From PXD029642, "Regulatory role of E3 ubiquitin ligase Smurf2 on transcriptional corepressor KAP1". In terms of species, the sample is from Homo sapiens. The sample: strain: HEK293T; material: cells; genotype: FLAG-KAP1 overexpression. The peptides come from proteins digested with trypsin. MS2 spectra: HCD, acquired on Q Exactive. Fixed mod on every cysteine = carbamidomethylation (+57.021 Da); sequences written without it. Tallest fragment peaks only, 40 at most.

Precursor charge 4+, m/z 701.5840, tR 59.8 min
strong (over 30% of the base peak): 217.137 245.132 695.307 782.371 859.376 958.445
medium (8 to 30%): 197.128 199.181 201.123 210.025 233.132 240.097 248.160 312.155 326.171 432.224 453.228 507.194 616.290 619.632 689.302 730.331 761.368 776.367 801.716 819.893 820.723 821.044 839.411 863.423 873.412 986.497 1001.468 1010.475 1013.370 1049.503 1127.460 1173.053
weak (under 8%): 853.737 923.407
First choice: MIVDPVEPHGEM(ox)KFQWDLNAW(ox)TK (very low, 30%)
Neutral mass: 2802.307 Da
Ion assignments: {"int PV": 197.128, "a2": 217.137, "b2": 245.132, "y2": 248.160, "int VDP": 312.155, "int PVE": 326.171, "y3-18": 432.224, "y19^3": 782.371, "y21^3": 853.737, "y7": 863.423, "y16-18^2": 1001.468, "y16^2": 1010.475, "y8": 1049.503, "y19^2": 1173.053}